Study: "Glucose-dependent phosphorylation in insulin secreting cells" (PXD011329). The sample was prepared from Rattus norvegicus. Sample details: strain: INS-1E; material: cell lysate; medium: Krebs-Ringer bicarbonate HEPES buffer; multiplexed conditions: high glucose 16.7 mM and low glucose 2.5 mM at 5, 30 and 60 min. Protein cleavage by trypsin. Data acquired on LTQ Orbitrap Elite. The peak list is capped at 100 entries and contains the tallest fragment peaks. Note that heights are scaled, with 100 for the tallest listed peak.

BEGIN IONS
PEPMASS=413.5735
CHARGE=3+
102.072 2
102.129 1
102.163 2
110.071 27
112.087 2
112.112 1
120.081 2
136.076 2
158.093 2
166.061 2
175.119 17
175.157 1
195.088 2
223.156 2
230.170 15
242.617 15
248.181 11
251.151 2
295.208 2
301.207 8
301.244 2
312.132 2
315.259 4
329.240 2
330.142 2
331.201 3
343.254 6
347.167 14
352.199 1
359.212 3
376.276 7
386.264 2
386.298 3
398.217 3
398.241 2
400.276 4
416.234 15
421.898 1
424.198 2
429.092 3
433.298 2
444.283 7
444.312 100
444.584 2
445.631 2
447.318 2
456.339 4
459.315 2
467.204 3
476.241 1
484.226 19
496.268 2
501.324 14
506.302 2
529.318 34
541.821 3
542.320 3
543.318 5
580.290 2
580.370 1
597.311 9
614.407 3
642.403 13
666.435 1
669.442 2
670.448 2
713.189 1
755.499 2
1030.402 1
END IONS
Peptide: (+229.16)-EGLILHGDR (0.99)
Modified residues: a TMT 6/10/11-plex tag on the N-terminus; Mass error: +0.4 ppm; Intensity explained: 48%; Cleavages seen: 7 of 8; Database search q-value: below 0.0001; Neutral mass: 1237.699 Da; Residues whose order the peaks leave open: G7-D8
Annotated peaks:
175.119: y1 +R
347.167: y3 +GD
484.226: y4 +H
242.617: y4 2+
597.311: y5 +L
359.212: b1 +(+229.16)-E
416.234: b2 +G
529.318: b3 +L
642.403: b4 +I
158.093: y1-NH3
330.142: y3-NH3
467.204: y4-NH3
501.324: a3
614.407: a4
195.088: HG internal
223.156: LH-CO internal
251.151: LH internal
110.071: Imm-H
112.087: Imm-R-NH3
230.170: cleaved tag